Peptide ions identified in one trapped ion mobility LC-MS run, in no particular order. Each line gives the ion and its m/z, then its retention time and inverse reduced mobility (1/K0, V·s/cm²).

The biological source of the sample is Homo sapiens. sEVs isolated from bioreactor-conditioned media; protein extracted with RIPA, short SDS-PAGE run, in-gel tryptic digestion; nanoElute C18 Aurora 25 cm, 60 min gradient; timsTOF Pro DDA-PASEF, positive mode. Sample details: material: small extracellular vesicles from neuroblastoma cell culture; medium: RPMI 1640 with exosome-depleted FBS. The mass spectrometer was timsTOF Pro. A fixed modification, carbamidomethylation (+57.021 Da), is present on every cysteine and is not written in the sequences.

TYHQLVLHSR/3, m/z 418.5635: 11.0 min, 1/K0 0.734
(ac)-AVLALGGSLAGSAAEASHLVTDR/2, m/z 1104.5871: 47.5 min, 1/K0 1.391
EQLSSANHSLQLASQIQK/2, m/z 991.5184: 24.4 min, 1/K0 1.165
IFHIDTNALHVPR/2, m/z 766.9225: 31.7 min, 1/K0 1.096
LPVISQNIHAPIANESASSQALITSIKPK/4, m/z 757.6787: 39.2 min, 1/K0 1.039
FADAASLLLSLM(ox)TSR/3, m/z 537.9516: 51.3 min, 1/K0 0.869
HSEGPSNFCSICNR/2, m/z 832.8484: 16.4 min, 1/K0 1.016
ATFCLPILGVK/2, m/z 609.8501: 47.8 min, 1/K0 0.909
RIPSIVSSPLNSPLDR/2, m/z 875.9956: 34.4 min, 1/K0 1.093
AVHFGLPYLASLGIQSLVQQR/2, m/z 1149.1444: 55.6 min, 1/K0 1.256
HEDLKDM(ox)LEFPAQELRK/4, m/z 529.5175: 27.9 min, 1/K0 0.824
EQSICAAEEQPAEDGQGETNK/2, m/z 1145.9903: 16.6 min, 1/K0 1.172
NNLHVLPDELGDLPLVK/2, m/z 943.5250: 44.8 min, 1/K0 1.142
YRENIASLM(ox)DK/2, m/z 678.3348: 15.9 min, 1/K0 0.949
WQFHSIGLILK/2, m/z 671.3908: 41.0 min, 1/K0 0.976
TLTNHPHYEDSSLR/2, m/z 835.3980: 12.1 min, 1/K0 1.075
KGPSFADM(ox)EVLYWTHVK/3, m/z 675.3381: 36.1 min, 1/K0 0.907
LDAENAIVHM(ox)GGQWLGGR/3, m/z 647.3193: 34.5 min, 1/K0 0.827
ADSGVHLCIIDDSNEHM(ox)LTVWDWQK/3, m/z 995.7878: 43.1 min, 1/K0 1.015
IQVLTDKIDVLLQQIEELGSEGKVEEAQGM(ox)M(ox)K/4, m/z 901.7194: 57.5 min, 1/K0 1.054